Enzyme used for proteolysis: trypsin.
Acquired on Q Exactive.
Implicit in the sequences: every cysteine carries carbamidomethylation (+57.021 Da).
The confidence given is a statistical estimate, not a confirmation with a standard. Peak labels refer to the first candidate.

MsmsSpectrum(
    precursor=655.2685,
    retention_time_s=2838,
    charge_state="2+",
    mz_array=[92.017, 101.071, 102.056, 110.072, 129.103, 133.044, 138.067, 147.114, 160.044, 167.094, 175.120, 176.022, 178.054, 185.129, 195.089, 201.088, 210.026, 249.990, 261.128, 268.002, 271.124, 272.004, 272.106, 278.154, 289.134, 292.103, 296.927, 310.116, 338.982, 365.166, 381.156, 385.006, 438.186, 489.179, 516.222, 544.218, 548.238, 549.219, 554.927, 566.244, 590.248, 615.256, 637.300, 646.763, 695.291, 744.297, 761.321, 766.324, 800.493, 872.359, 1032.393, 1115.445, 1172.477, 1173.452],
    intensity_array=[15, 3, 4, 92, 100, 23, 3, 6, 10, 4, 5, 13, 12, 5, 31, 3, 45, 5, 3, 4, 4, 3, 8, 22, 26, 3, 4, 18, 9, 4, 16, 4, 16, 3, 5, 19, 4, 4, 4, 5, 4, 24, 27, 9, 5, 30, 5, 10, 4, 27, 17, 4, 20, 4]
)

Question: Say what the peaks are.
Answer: 278.154 (y2); 438.186 (y3); 566.244 (y4); 695.291 (y5); 766.324 (y6); 1115.445 (y9); 1172.477 (y10); 195.089 (b2); 310.116 (b3); 381.156 (b4); 544.218 (b5); 615.256 (b6); 744.297 (b7); 872.359 (b8); 1032.393 (b9); 261.128 (y2-NH3); 548.238 (y4-H2O); 549.219 (y4-NH3); 292.103 (b3-H2O); 167.094 (a2); 516.222 (a5); 646.763 (p-NH3(2+)); 201.088 (AE internal); 289.134 (CK internal); 489.179 (AEQC internal); 101.071 (immonium Q); 102.056 (immonium E); 110.072 (immonium H); 133.044 (immonium C(cam))

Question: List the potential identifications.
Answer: HGDAYAEQCKM
Certainty: confident

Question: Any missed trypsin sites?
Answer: 1, located after K10.

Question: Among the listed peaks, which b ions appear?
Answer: b2, b3, b4, b5, b6, b7, b8 and b9.

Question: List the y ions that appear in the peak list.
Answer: y2, y3, y4, y5, y6, y9 and y10.

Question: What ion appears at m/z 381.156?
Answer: Peak at m/z 381.156, assigned b4: the first 4 residues (HGDA), charge 1+.